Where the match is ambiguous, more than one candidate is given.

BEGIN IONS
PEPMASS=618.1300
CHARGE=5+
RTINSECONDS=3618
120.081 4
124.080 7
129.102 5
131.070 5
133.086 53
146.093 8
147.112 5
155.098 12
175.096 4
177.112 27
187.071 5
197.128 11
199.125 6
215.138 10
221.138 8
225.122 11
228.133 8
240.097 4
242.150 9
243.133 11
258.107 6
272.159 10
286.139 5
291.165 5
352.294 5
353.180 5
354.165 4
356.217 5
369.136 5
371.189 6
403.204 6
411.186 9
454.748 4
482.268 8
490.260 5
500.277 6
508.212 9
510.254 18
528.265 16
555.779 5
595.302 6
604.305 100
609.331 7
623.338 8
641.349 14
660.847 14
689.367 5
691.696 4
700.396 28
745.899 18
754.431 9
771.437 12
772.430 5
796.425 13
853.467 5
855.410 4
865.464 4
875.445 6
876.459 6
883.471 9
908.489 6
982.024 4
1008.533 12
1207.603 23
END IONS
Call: ELEGVILELQEQ[Deamidated]LTGLIPSDHAPLAQGSK (0.40); or ELEGVILELQ[Deamidated]EQLTGLIPSDHAPLAQGSK (0.35); or ELEGVILELQEQLTGLIPSDHAPLAQGSK via the M+1 peak (0.20)
Species: Homo sapiens; Neutral mass: 3085.614 Da
Identified fragments, assuming the first: 604.305 is y(12)²⁺; 700.396 is y(7); 1207.603 is y(12); 745.899 is y(15)²⁺; 510.254 is b(5)-H2O; 528.265 is b(5); 660.847 is y(13)²⁺; 641.349 is b(6); 796.425 is y(16)²⁺; 771.437 is y(8); 225.122 is b(2)-H2O; 243.133 is b(2); 215.138 is a(2); 272.159 is internal LTG; 508.212 is internal PSDHA; 883.471 is b(8); 411.186 is b(4)-H2O; 242.150 is internal LQ; 754.431 is b(7); 623.338 is b(6)-H2O; 371.189 is internal ELQ; 908.489 is y(9); 595.302 is y(12)-H2O²⁺; 258.107 is internal QE; 403.204 is y(12)³⁺; 286.139 is internal EGV; 356.217 is internal ILE; 187.071 is internal EG; 291.165 is y(3); 490.260 is y(5); 353.180 is internal ELQ-H2O; 555.779 is y(11)²⁺; 129.102 is y(1)-H2O; 147.112 is y(1); 240.097 is internal QE-H2O; 454.748 is y(9)²⁺; 865.464 is b(8)-H2O; 354.165 is b(3)-H2O

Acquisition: Sampled organism(s): Homo sapiens. The proteins underwent trypsin digestion. Fragment ions were generated by HCD.